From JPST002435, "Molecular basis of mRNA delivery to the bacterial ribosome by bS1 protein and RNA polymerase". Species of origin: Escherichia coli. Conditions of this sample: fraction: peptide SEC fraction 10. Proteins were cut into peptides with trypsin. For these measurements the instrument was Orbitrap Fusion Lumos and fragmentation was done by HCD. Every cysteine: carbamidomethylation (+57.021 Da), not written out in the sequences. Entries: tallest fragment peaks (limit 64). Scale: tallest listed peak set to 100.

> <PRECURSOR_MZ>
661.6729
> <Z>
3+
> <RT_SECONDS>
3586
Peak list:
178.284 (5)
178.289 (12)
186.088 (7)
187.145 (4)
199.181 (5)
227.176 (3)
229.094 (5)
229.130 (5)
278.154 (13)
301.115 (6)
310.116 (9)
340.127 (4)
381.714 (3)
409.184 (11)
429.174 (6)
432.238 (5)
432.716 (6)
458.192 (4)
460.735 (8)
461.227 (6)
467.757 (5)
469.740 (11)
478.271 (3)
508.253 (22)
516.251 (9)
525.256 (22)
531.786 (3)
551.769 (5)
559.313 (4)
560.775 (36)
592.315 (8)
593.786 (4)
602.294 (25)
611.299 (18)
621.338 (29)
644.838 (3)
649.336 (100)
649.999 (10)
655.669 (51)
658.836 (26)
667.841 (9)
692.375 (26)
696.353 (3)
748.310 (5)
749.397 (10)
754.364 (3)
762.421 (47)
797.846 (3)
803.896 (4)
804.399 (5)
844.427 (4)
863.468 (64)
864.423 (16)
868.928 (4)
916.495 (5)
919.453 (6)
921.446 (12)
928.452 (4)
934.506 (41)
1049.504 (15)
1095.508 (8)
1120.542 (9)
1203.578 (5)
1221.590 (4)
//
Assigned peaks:
ion	m/z
y2 +MK	278.154
y4 +TV	478.271
y5 +N	592.315
y6 +G	649.336
y7 +L	762.421
y7²⁺	381.714
y8 +T	863.468
y8²⁺	432.238
y9 +A	934.506
y9²⁺	467.757
y10²⁺ +Q	531.786
b3 +N[Deamidated]GH	310.116
b4 +V	409.184
b5 +V	508.253
b6 +I	621.338
b7 +A	692.375
b8 +G	749.397
b9 +D	864.423
b9²⁺	432.716
b10 +G	921.446
b10²⁺	461.227
b11 +Q	1049.504
b11²⁺	525.256
b12 +A	1120.542
b12²⁺	560.775
b13 +T	1221.590
b13²⁺	611.299
b14²⁺ +L	667.841
b15²⁺ +G	696.353
b17²⁺ +NT	803.896
y9-H2O	916.495
b11-H2O²⁺	516.251
b12-H2O²⁺	551.769
b13-H2O	1203.578
b13-H2O²⁺	602.294
b14-H2O²⁺	658.836
b18-H2O²⁺	844.427
parent-H2O³⁺	655.669
internal-GQ	186.088
internal-DGQ	301.115
b17²⁺ iso1	804.399
Candidate sequences:
#1 N[Deamidated]GHVVIAGDGQATLGNTVMK: 0.99
Modifications: deamidation on N1
Chemical formula: C83H139N25O29S
Share of listed intensity explained: 85%
Cleavages seen: 16 of 19
Protein match: ATP-dependent protease subunit HslV (hslV, P0A7C0)
Organism: Escherichia coli
Precursor neutral mass: 1981.997 Da
Order taken from the database: N1-H3, M19-K20